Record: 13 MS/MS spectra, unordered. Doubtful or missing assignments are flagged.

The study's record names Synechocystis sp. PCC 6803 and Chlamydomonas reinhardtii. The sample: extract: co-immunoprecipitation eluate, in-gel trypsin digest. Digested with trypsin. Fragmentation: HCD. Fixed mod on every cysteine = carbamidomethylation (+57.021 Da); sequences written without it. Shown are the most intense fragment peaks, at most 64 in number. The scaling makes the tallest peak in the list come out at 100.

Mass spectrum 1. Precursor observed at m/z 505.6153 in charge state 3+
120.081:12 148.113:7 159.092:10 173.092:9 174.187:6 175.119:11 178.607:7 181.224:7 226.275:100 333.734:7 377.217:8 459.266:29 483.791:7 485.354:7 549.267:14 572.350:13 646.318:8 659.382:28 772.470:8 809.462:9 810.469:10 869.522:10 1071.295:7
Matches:
1. FSSNLPPISLGGAVR	very strong, 99%
Mods: none; Backbone bonds with an ion: 7 of 14; Source protein: Uncharacterized protein (CHLRE_10g459250v5, A8I0Y2); Residues whose order the peaks leave open: F1-L5, G11-V14
Peak annotations: 175.12 = y1 | 459.27 = y5 | 572.35 = y6 | 659.38 = y7 | 772.47 = y8 | 869.52 = y9 | 483.79 = y10²⁺ | 549.27 = b5 | 646.32 = b6 | 120.08 = imm(F)

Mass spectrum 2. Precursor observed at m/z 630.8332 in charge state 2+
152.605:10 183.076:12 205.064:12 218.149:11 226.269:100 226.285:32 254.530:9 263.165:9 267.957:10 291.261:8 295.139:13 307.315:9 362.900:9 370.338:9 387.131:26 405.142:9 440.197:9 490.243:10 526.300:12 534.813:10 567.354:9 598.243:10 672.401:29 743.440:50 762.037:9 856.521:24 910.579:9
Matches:
1. EAGM[Oxidation]IAGANVLAK	strong, 90%
Mods: oxidation on M4; Backbone bonds with an ion: 4 of 12; Source protein: SAP domain-containing protein (CHLRE_15g635650v5, A0A0M5MUP5); Residues whose order the peaks leave open: E1-M4, G7-L11, A12-K13
Peak annotations: 218.15 = y2 | 672.40 = y7 | 743.44 = y8 | 856.52 = y9 | 405.14 = b4 | 183.08 = b2-H2O | 387.13 = b4-H2O

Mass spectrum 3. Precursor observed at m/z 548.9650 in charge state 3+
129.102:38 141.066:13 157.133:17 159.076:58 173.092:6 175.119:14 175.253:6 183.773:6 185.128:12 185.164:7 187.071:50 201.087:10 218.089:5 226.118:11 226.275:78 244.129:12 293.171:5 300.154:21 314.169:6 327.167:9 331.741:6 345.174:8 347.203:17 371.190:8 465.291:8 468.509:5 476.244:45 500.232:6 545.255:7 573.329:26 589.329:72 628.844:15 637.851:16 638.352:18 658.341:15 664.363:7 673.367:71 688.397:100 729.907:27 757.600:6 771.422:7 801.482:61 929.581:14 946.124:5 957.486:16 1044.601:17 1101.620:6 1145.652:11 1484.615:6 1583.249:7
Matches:
1. DALAETDKIVLETAR	very strong, 99%
Mods: none; Backbone bonds with an ion: 12 of 14; Source protein: H(+)-transporting two-sector ATPase (CHLRE_10g461050v5, A8I164); Residues whose order the peaks leave open: D1-A2, T13-A14
Peak annotations: 175.12 = y1 | 347.20 = y3 | 476.24 = y4 | 589.33 = y5 | 688.40 = y6 | 801.48 = y7 | 929.58 = y8 | 465.29 = y8²⁺ | 1044.60 = y9 | 1145.65 = y10 | 573.33 = y10²⁺ | 637.85 = y11²⁺ | 673.37 = y12²⁺ | 729.91 = y13²⁺ | 187.07 = b2 | 300.15 = b3 | 371.19 = b4 | 500.23 = b5 | 957.49 = b9 | 628.84 = y11-H2O²⁺ | 664.36 = y12-H2O²⁺ | 159.08 = a2 | 157.13 = int AL-CO | 173.09 = int TA | 185.13 = int AL | 201.09 = int AE | 244.13 = int DK | 314.17 = int LAE | 327.17 = int TDK-H2O | 345.17 = int TDK | 638.35 = y11²⁺ iso1

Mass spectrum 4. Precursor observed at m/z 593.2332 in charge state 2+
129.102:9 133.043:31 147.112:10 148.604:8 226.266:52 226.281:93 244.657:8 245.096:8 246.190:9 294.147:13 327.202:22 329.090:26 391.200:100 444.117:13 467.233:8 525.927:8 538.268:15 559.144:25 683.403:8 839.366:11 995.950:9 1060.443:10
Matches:
1. EGCDDAFPM[Oxidation]K	very strong, 99%
Mods: oxidation on M9; Backbone bonds with an ion: 5 of 9; Source protein: Elongation factor Tu, chloroplastic (CHLRE_12g516200v5, A8JHX9); Residues whose order the peaks leave open: E1-C3, D4-A6
Peak annotations: 147.11 = y1 | 294.15 = y2 | 391.20 = y3 | 538.27 = y4 | 839.37 = y7 | 129.10 = y1-H2O | 327.20 = y3-CH4SO | 329.09 = b3-H2O | 444.12 = b4-H2O | 559.14 = b5-H2O | 245.10 = int PM[Oxidation] | 133.04 = imm(C(cam))

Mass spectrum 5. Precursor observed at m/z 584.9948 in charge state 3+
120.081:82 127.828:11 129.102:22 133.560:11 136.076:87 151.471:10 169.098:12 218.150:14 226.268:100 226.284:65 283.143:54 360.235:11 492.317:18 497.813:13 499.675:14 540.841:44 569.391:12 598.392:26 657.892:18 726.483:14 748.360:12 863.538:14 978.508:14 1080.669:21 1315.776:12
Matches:
1. FYQFSPASVKPAIVAK	strong, 90%
Mods: none; Backbone bonds with an ion: 6 of 15; Source protein: Eukaryotic translation initiation factor 3 subunit K (CHLRE_12g515650v5, A8JHW7); Residues whose order the peaks leave open: F1-Q3, F4-S5, A7-V9, P11-V14, A15-K16
Peak annotations: 218.15 = y2 | 598.39 = y6 | 726.48 = y7 | 492.32 = y10²⁺ | 1080.67 = y11 | 540.84 = y11²⁺ | 657.89 = y13²⁺ | 129.10 = y1-H2O | 283.14 = a2 | 169.10 = int PA | 120.08 = imm(F) | 136.08 = imm(Y)

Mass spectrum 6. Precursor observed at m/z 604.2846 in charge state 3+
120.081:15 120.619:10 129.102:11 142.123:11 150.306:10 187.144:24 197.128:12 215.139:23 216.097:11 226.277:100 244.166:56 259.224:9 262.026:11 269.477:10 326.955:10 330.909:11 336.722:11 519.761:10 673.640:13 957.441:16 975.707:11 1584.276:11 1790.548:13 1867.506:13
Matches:
1. LTTNFNYSNM[Oxidation]HEVPK	weak, 60%
2. none of these	weak, 40%
Peak annotations: 244.17 = y2 | 957.44 = y8 | 215.14 = b2 | 129.10 = y1-H2O | 197.13 = b2-H2O | 187.14 = a2 | 120.08 = imm(F)

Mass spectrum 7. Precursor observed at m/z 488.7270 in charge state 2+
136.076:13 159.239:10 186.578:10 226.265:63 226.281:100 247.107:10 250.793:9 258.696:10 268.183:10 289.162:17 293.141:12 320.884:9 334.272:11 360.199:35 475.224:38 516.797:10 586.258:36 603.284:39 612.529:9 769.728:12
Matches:
1. [Gln->pyro-Glu]-QYVQDAGGR	very strong, 99%
Mods: cyclisation to pyroglutamate on the N-terminus; Backbone bonds with an ion: 4 of 8; Source protein: Flagellar associated protein (CHLRE_02g081050v5, A0A2K3E0J7); Residues whose order the peaks leave open: Q1-V3, G7-R9
Peak annotations: 289.16 = y3 | 360.20 = y4 | 475.22 = y5 | 603.28 = y6 | 586.26 = y6-NH3 | 293.14 = y6-H2O²⁺ | 247.11 = a2 | 136.08 = imm(Y)

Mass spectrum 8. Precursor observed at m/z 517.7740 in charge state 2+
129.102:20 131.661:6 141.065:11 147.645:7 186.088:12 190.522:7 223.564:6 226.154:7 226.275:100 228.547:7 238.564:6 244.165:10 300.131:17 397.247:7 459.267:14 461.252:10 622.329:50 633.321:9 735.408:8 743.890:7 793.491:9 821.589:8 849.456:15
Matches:
1. ANNIYANVR	very strong, 99%
Mods: none; Backbone bonds with an ion: 4 of 8; Source protein: Uncharacterized protein (CHLRE_05g234050v5, A0A2K3DRS4); Residues whose order the peaks leave open: A1-N2, A6-R9
Peak annotations: 459.27 = y4 | 622.33 = y5 | 735.41 = y6 | 849.46 = y7 | 186.09 = b2 | 300.13 = b3

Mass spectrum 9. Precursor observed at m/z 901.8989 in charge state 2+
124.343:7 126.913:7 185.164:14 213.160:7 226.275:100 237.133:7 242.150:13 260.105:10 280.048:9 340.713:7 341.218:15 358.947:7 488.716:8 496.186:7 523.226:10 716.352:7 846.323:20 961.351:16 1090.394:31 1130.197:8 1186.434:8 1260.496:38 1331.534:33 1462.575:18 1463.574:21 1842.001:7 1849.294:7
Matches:
1. VLQMAGIEDCYTCSR	very strong, 99%
Mods: only the fixed ones; Backbone bonds with an ion: 8 of 14; Source protein: Small ribosomal subunit protein uS5 (CHLRE_01g039250v5, A0A2K3E794); Residues whose order the peaks leave open: V1-L2, G6-I7, C10-Y11, T12-R15
Peak annotations: 523.23 = y4 | 846.32 = y6 | 961.35 = y7 | 1090.39 = y8 | 1260.50 = y10 | 1331.53 = y11 | 1462.58 = y12 | 213.16 = b2 | 341.22 = b3 | 185.16 = a2 | 242.15 = int LQ | 260.11 = int QM | 1463.57 = y12 iso1

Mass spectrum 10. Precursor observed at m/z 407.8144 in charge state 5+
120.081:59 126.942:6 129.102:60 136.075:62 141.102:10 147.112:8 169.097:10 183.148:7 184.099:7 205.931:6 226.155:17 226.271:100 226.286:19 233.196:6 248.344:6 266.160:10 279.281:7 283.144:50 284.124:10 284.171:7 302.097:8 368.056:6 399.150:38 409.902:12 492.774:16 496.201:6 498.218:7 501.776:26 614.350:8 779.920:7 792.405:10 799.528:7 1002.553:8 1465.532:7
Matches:
1. FYPADDVPKPLSHNAVHK	strong, 90%
Mods: none; Backbone bonds with an ion: 5 of 17; Source protein: Uncharacterized protein (CHLRE_01g011000v5, A8HP90); Residues whose order the peaks leave open: F1-V7, P8-K9, P10-L11, S12-V16
Peak annotations: 147.11 = y1 | 284.17 = y2 | 792.41 = y7 | 1002.55 = y9 | 501.78 = y9²⁺ | 614.35 = y11²⁺ | 409.90 = y11³⁺ | 129.10 = y1-H2O | 266.16 = y2-H2O | 492.77 = y9-H2O²⁺ | 283.14 = a2 | 141.10 = int PA-CO | 169.10 = int PA | 226.16 = int PK | 284.12 = int PAD | 302.10 = int ADD | 399.15 = int PADD | 498.22 = int PADDV | 120.08 = imm(F) | 136.08 = imm(Y)

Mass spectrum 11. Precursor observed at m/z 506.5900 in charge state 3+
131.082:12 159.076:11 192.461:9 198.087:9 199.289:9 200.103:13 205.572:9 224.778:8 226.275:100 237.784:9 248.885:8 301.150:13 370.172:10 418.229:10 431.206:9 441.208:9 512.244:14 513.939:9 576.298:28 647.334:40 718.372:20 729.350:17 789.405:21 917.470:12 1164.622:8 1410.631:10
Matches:
1. ASGAATAAQAAAGTAAEK	strong, 90%
Mods: none; Backbone bonds with an ion: 7 of 17; Source protein: SMP-LTD domain-containing protein (CHLRE_01g044600v5, A0A2K3E7M7); Residues whose order the peaks leave open: A1-S2, G3-A8, G13-T14, A15-K18
Peak annotations: 418.23 = y4 | 576.30 = y6 | 647.33 = y7 | 718.37 = y8 | 789.41 = y9 | 917.47 = y10 | 159.08 = b2 | 729.35 = b9 | 198.09 = b3-H2O | 441.21 = b6-H2O | 512.24 = b7-H2O | 131.08 = a2 | 200.10 = int AQ | 301.15 = int GAAT

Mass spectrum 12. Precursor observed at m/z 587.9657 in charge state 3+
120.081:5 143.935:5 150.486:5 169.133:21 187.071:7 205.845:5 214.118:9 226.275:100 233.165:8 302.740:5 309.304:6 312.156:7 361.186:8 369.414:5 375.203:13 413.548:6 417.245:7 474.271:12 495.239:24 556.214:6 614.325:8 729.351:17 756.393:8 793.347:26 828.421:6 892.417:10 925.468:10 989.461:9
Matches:
1. IFNVLGEPVDNM[Oxidation]GNVK	strong, 90%
Mods: oxidation on M12; Backbone bonds with an ion: 6 of 15; Residues whose order the peaks leave open: I1-N3, L5-E7, D10-M12, G13-K16
Peak annotations: 417.25 = y4 | 793.35 = y7 | 892.42 = y8 | 989.46 = y9 | 495.24 = y9²⁺ | 375.20 = b3 | 474.27 = b4 | 614.33 = y6-CH4SO | 729.35 = y7-CH4SO | 828.42 = y8-CH4SO | 925.47 = y9-CH4SO | 756.39 = b7-NH3 | 233.17 = a2 | 312.16 = int PVD | 361.19 = int FNV | 120.08 = imm(F)

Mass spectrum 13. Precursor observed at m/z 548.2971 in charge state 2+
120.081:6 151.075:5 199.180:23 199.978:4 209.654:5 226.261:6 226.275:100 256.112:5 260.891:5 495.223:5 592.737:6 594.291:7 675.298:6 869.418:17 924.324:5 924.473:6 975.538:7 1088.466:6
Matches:
1. LIFQVCTSK	strong, 90%
Mods: only the fixed ones; Backbone bonds with an ion: 3 of 8; Source protein: 26S proteasome regulatory subunit 6B homolog (CHLRE_09g402450v5, A0A2K3DCQ1); Residues whose order the peaks leave open: F3-Q4, C6-K9
Peak annotations: 495.22 = y4 | 594.29 = y5 | 869.42 = y7 | 199.18 = a2 | 120.08 = imm(F)